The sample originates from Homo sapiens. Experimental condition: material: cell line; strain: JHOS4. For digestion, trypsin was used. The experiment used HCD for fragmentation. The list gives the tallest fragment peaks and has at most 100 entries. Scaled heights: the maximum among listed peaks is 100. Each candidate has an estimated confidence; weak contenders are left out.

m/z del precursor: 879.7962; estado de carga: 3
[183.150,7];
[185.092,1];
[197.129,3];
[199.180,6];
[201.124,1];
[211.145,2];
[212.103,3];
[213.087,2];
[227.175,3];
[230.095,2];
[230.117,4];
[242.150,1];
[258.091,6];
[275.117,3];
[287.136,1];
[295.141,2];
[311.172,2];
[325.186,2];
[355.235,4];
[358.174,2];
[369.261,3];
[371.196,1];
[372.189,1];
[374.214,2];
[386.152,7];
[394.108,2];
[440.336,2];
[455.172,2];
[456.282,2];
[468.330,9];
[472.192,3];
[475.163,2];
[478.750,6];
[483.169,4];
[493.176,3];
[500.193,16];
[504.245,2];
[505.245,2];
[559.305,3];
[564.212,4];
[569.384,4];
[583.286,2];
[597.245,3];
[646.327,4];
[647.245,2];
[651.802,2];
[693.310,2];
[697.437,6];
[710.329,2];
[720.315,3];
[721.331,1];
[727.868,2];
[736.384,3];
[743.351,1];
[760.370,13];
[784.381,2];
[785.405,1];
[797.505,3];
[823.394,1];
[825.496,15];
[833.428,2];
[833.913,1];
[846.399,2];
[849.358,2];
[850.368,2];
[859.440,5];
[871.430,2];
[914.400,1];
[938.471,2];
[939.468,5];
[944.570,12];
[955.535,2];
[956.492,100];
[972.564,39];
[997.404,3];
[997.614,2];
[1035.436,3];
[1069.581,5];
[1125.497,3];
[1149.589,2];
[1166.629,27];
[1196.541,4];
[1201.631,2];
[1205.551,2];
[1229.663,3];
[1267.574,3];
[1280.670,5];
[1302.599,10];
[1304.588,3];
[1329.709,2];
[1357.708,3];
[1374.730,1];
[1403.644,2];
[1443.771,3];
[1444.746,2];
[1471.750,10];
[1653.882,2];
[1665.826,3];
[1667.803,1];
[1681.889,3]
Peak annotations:
m/z 183.150: int PL-CO
m/z 197.129: int PV
m/z 201.124: int VT
m/z 211.145: int PL
m/z 212.103: int NP
m/z 230.095: int PC(cam)-CO
m/z 258.091: int PC(cam)
m/z 311.172: int PVN
m/z 325.186: int NPL
m/z 358.174: int TQQ
m/z 369.261: b3+
m/z 374.214: y3+
m/z 386.152: int PC(cam)Q
m/z 440.336: a4+
m/z 468.330: b4+
m/z 478.750: y9++
m/z 500.193: int PC(cam)QN
m/z 505.245: int TQQF
m/z 569.384: b5+
m/z 583.286: int PVNSGQ
m/z 597.245: int PC(cam)QNP
m/z 646.327: y6+
m/z 697.437: b6+
m/z 710.329: int PC(cam)QNPL
m/z 727.868: b12-NH3++
m/z 736.384: b12++
m/z 743.351: y7-NH3+
m/z 760.370: y7+
m/z 797.505: a7+
m/z 825.496: b7+
m/z 859.440: y8+
m/z 939.468: y9-NH3+
m/z 944.570: a8+
m/z 955.535: b8-NH3+
m/z 956.492: y9+
m/z 972.564: b8+
m/z 1069.581: y10+
m/z 1166.629: y11+
m/z 1280.670: y12+
m/z 1329.709: a11+
m/z 1357.708: b11+
m/z 1471.750: b12+
m/z 1653.882: a14+
m/z 1665.826: y15+
m/z 1681.889: b14+
Leading candidate: RVLVTQQFPC(cam)QNPLPVNSGQAQR
ID confidence: confident
PTMs: carbamidomethylation on C10 | Chemical formula: C113H185N37O34S | Calculated monoisotopic mass: 2636.3605 Da | Precursor error: +2.4 ppm | Cleavages seen: 14 of 22 | From protein: Aurora kinase A (AURKA, O14965) | Protein positions: 24-46 | Neutral mass: 2636.367 Da | Stretches of unproven order: R1-L3, P9-Q11, S18-Q20, A21-R23